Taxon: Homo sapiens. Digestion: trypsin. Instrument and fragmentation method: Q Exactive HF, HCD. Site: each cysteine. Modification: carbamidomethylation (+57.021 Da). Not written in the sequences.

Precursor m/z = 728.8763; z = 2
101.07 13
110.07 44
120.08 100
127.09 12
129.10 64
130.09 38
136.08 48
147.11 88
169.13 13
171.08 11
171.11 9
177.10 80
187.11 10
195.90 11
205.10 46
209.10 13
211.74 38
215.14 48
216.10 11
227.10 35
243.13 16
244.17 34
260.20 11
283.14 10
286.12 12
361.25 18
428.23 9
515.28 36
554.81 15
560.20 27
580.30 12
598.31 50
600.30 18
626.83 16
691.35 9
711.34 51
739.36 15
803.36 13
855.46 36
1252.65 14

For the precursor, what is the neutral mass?
1455.738 Da [(m/z − 1.00728) × 2].

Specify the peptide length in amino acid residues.
Residues: 14.

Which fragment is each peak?
mz,ion
147.11,y1
260.20,y2
361.25,y3
855.46,y7
428.23,y7++
554.81,y10++
1252.65,y12
626.83,y12++
205.10,b2
739.36,b8
129.10,y1-H2O
130.09,y1-NH3
177.10,a2
215.14,int. TL
243.13,int. LE
691.35,int. PVHLED
110.07,immonium H
120.08,immonium F

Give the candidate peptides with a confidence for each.
GFSGGPVHLEDTLK (prob. 0.99)